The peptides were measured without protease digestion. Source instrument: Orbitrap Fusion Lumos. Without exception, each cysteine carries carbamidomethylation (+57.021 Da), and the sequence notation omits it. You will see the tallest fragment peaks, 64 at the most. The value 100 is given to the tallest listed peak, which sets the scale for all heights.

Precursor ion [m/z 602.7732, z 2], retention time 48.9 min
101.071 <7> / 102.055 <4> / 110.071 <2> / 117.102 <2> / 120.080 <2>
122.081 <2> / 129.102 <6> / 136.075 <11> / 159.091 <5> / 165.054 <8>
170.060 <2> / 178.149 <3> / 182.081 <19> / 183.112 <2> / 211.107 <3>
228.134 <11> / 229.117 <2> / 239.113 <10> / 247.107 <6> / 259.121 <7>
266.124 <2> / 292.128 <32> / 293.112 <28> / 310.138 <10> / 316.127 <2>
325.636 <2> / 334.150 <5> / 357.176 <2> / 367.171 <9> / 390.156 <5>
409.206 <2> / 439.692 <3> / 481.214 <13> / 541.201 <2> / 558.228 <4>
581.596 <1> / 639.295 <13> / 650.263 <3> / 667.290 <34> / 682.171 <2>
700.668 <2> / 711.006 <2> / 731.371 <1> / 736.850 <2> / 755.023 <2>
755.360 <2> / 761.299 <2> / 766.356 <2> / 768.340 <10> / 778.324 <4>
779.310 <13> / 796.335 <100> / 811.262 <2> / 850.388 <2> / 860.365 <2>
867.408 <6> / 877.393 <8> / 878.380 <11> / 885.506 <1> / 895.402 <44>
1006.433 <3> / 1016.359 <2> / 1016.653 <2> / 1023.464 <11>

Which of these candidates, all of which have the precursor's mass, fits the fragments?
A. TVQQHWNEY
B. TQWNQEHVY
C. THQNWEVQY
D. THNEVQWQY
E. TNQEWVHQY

Best fit: C

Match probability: 99%
Assignments: {"b6": 796.335, "b7": 895.402, "b5": 667.290, "y2-H2O": 292.128, "y2-NH3": 293.112, "y1": 182.081, "a5": 639.295, "b4": 481.214, "b6-NH3": 779.310, "imm. Y": 136.075, "int. VQ": 228.134, "b8": 1023.464, "b7-NH3": 878.380, "y2": 310.138, "a6": 768.340, "b2": 239.113, "b3": 367.171, "b7-H2O": 877.393, "imm. Q": 101.071, "a7": 867.408, "b5^2": 334.150, "imm. W": 159.091, "b6-NH3^2": 390.156, "int. QNWE": 558.228, "b6-H2O": 778.324, "imm. E": 102.055, "b5-NH3": 650.263, "b8-NH3": 1006.433, "b7-NH3^2": 439.692, "int. EV-H2O": 211.107, "b5-NH3^2": 325.636, "int. HQ": 266.124, "imm. H": 110.071, "int. EVQ": 357.176, "y3": 409.206, "int. WE": 316.127, "int. EV": 229.117}